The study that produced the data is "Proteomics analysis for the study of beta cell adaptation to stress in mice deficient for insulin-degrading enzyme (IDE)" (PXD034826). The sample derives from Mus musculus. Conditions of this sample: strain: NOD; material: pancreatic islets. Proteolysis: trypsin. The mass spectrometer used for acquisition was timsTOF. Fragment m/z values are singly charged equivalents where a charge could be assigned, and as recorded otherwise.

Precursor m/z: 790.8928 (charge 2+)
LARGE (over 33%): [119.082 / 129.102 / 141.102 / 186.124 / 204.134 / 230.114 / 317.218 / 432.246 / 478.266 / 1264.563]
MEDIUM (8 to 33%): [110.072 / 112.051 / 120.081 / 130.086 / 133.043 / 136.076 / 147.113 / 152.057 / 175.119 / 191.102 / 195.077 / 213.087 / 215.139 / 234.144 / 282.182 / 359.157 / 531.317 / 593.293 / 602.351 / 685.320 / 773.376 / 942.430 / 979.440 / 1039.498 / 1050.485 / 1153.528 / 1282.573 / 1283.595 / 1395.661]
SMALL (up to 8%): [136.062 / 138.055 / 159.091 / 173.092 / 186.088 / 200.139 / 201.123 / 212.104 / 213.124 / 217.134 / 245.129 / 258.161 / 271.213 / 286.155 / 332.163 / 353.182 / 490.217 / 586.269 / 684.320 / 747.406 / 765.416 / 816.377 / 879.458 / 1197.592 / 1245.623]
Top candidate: (+57.02)-KLENC(+57.02)NYAVDLGK
Certainty: fair, 80%
Runners-up: K(+57.02)LENC(+57.02)NYAVDLGK - speculative, 10%
Localization is not certain.
From protein: Plastin-2 (Lcp1, Q61233); Protein positions: 456-468; Measured neutral mass: 1579.771 Da
Marked peaks, taking the likeliest candidate: y1-H2O at 129.102; y1-NH3 at 130.086; imm. C(cam) at 133.043; imm. Y at 136.076; y1 at 147.113; b1 at 186.124; y2 at 204.134; a2 at 271.213; b2-NH3 at 282.182; y3 at 317.218; y4 at 432.246; b7++ at 490.217; y5 at 531.317; y6 at 602.351; b5-H2O at 684.320; y7-H2O at 747.406; y7 at 765.416; y8 at 879.458; b7 at 979.440; y9 at 1039.498; y10 at 1153.528; b10 at 1264.563; y11 at 1282.573; y12 at 1395.661